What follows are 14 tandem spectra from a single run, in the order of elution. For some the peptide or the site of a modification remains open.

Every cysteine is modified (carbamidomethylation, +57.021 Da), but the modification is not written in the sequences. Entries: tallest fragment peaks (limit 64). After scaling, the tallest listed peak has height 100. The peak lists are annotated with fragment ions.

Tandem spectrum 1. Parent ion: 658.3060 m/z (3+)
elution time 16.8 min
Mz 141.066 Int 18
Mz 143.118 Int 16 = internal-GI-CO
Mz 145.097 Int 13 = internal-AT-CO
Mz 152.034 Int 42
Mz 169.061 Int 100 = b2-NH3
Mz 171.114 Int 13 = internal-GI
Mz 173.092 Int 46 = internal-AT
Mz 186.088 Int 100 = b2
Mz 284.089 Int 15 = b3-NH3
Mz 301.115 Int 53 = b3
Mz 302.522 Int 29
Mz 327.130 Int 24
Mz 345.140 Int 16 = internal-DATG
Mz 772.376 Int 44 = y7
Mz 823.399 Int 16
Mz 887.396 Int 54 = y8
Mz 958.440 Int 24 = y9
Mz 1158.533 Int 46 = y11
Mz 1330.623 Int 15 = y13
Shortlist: {"GQDATGIATAEAN[Deamidated]GVM[Oxidation]HNAK": 0.90}

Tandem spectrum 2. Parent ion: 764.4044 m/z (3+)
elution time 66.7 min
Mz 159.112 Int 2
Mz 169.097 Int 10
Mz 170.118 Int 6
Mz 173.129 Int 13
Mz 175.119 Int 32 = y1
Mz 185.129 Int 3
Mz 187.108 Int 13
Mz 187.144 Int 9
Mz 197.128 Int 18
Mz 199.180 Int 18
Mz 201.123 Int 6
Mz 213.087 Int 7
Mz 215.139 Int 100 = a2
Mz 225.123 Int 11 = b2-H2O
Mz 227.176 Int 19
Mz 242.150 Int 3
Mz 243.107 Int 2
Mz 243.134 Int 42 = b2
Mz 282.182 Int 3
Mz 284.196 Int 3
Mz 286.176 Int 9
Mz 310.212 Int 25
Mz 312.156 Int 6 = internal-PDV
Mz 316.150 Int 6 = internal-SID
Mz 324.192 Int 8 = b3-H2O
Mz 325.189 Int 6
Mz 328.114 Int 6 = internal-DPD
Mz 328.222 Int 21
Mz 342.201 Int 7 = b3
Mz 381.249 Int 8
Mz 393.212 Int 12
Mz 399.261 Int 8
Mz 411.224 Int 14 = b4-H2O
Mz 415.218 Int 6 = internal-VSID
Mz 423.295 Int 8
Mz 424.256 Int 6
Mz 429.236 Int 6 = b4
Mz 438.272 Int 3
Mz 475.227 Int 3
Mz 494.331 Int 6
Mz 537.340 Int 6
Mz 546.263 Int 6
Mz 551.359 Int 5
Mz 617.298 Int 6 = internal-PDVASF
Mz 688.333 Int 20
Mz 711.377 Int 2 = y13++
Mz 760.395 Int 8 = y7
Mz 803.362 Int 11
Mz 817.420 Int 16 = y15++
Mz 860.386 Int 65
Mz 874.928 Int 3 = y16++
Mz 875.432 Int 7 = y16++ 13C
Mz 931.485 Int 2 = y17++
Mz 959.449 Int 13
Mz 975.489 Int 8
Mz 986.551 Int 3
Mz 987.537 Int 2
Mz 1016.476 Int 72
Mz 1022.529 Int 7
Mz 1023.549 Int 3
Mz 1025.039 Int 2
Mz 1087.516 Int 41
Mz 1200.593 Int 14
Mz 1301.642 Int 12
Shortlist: {"EIVSIDPDVASFTRPSATTQR as its M+1 isotope": 0.90}

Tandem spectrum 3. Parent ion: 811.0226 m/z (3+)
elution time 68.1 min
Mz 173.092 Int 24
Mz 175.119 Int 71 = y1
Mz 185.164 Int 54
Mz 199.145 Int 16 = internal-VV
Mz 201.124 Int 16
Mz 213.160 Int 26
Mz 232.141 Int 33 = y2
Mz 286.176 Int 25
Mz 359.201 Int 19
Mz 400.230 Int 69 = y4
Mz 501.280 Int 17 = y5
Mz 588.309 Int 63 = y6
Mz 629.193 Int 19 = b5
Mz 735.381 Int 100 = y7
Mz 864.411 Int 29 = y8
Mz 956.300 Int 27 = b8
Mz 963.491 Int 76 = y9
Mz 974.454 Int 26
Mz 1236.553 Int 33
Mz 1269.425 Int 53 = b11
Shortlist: {"SDHCEPDDPSEVVVEFSTPAGR as its M+1 isotope": 0.99}

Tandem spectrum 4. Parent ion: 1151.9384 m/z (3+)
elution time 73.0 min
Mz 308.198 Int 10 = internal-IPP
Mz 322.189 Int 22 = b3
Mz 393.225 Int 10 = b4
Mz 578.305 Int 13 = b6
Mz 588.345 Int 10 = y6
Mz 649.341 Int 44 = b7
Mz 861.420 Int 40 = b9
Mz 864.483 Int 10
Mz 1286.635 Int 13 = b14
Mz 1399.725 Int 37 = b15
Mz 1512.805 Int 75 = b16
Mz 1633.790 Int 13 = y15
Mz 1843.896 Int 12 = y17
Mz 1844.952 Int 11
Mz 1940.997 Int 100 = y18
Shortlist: {"AIHAGQAPDPVTGAIIPPIYQSSTHVQDSVGGLR as its M+1 isotope": 0.90}

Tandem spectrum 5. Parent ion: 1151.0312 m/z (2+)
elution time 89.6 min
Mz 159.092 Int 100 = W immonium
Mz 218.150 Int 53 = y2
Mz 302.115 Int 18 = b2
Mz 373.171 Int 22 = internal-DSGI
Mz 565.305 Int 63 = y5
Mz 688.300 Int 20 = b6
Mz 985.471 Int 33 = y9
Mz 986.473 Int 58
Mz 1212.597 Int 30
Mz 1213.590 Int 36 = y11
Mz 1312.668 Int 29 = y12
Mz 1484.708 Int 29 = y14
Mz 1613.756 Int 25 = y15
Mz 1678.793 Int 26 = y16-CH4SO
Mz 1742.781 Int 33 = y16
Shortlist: {"WDSGIEEGDVVQ[Deamidated]SAFDSM[Oxidation]IAK": 0.80, "WDSGIEEGDVVQSAFDSM[Oxidation]IAK as its M+1 isotope": 0.10}
The extra dalton could be deamidation or an isotope peak.

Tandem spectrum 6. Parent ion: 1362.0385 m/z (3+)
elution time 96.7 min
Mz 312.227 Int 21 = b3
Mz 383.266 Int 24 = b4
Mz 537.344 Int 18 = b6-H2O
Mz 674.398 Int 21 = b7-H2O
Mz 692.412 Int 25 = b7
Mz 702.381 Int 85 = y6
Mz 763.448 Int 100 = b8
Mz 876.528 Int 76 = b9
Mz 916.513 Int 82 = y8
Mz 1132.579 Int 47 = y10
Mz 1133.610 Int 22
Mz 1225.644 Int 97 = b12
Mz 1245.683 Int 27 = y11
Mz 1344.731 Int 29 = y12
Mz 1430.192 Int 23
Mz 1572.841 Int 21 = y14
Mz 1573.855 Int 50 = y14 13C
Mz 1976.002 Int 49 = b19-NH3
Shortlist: {"VIVAATHAIFSDPASDRLQDSSIDEVVITDTIPLTESR as its M+2 isotope": 0.85}

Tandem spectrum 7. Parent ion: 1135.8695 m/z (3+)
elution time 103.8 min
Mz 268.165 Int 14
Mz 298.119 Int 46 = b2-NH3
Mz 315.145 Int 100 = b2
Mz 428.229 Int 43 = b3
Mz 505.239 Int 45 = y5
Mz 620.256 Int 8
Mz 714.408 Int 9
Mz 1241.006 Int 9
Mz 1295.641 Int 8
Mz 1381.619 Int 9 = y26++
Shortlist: {"WQLLTALVTVGQADDEDVTAEQERDDTGDGR as its M+2 isotope": 0.60}

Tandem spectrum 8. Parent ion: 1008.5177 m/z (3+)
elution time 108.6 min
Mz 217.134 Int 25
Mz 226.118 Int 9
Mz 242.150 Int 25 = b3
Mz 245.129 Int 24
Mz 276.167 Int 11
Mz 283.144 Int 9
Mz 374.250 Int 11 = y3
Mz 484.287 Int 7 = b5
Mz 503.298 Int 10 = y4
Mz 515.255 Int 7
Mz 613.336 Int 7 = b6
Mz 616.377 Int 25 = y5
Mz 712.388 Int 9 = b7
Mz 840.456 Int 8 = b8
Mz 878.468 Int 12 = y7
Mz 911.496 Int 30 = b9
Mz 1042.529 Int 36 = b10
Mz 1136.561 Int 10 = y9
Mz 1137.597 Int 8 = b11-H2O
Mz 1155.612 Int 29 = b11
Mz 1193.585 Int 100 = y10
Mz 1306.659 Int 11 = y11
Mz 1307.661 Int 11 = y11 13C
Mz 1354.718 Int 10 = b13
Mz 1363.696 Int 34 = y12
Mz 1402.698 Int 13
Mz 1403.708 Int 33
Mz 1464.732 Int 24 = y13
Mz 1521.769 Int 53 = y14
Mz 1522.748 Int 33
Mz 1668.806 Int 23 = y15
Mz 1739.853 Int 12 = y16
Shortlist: {"ALGNKEVQAMIQAFGTGIGEEFDIEKAR as its M+1 isotope": 0.99}

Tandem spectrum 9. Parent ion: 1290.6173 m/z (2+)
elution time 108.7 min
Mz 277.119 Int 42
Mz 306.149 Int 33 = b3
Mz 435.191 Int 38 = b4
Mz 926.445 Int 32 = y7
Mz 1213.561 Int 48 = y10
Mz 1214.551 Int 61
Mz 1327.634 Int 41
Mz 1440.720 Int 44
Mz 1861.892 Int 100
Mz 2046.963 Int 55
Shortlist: {"SAFEVGQGYEALLTADYSQIEMR as its M+2 isotope": 0.55}

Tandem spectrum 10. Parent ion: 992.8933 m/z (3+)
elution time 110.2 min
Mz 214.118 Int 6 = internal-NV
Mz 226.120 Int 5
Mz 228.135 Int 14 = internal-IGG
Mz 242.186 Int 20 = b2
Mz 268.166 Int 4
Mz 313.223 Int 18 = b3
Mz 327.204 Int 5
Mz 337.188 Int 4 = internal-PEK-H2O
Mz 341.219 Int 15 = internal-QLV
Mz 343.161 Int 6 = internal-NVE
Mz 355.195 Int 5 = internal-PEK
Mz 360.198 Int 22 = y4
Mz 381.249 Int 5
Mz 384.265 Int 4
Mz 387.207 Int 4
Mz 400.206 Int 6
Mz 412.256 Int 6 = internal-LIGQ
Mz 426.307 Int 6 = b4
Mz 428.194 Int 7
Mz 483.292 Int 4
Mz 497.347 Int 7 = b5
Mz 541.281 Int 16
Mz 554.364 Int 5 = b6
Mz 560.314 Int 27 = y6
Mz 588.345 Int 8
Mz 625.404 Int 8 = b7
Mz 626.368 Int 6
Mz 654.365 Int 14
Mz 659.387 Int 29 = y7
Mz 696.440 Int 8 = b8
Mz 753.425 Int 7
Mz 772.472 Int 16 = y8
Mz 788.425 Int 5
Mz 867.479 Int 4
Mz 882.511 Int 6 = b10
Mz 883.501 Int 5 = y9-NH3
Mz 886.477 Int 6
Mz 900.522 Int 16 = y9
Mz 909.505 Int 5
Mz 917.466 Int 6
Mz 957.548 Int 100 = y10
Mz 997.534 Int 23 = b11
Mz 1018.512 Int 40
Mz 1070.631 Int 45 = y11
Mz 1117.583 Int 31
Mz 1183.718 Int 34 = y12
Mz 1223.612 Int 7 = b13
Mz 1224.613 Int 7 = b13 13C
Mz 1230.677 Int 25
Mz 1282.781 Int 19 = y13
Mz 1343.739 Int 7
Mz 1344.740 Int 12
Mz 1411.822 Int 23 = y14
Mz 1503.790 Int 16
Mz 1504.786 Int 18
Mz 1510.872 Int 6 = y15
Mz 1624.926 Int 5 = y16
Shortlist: {"LKAIAGAAGEDPEKNVEVLIGQLVSIGGAR as its M+1 isotope": 0.99}

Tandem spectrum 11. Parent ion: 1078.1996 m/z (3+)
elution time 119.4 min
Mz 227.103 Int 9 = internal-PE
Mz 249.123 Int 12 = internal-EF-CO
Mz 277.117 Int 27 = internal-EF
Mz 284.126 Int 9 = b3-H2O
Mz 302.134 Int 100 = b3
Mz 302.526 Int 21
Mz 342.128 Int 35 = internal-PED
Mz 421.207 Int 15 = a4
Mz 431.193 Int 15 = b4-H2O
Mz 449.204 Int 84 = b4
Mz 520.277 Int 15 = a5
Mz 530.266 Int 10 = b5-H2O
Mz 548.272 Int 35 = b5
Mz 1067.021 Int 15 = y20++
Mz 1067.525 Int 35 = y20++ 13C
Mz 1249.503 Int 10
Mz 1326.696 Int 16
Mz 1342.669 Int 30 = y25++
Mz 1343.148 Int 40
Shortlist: {"TAEFVPLPEDPAGFVSGMIEGLRNNQGTER as its M+1 isotope": 0.25, "TAEFVPLPEDPAGFVSGMIEGLRN[Deamidated]NQGTER": 0.15, "TAEFVPLPEDPAGFVSGMIEGLRNN[Deamidated]QGTER": 0.15}
The extra dalton could be deamidation or an isotope peak.

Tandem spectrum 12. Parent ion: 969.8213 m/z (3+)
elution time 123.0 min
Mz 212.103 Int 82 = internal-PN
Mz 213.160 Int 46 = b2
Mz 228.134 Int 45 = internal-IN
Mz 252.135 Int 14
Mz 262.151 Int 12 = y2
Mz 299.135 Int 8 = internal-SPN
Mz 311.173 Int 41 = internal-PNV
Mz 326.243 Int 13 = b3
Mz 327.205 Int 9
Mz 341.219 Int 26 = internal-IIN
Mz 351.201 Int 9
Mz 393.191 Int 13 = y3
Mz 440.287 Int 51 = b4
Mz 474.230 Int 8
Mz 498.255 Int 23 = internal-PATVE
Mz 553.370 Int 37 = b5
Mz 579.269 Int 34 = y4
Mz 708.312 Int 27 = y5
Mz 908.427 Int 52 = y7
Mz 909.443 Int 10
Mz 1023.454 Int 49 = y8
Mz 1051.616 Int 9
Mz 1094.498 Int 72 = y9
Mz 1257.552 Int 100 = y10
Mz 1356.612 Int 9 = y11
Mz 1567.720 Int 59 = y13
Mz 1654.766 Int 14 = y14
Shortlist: {"VIINLPATVEMASPNVYADSIEWMSR as its M+1 isotope": 0.99}

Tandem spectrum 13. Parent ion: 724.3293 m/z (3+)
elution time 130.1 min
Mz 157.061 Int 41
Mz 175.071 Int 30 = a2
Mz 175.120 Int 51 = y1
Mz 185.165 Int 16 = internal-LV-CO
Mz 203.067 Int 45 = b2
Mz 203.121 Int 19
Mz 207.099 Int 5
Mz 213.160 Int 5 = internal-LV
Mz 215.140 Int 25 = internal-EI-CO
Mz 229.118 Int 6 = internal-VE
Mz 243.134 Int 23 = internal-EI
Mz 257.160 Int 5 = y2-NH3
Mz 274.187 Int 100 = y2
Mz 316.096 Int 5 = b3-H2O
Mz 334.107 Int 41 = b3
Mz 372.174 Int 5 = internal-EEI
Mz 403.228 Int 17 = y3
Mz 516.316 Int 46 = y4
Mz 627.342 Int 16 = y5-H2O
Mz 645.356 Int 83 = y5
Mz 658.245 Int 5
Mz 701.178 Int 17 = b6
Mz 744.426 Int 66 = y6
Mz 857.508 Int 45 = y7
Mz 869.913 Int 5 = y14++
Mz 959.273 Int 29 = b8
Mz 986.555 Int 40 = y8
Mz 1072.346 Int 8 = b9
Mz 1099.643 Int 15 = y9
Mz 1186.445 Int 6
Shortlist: {"SDMVDDEEILELVELEVR + a calcium ion in place of two protons (+37.947 Da) (site open)": 0.90}

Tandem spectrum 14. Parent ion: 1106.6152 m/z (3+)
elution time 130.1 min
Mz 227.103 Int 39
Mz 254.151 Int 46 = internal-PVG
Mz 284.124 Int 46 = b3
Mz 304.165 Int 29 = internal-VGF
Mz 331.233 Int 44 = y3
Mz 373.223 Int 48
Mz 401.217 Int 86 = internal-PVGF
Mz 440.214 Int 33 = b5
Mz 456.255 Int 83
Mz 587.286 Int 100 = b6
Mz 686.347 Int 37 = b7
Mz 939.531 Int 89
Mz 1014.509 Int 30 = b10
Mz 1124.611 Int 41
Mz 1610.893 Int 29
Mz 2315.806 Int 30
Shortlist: {"ADPVGFVEQAPNATLLIDELQRAPELVVALK as its M+1 isotope": 0.55}

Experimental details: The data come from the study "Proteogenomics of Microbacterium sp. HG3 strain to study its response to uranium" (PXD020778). Sample source (organism): Microbacterium sp. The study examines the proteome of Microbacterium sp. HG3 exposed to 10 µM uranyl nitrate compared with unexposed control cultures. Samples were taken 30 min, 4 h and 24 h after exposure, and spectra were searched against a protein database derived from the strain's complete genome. Recorded for this sample: strain: HG3. Protease used: trypsin. Spectra were acquired on Q Exactive HF.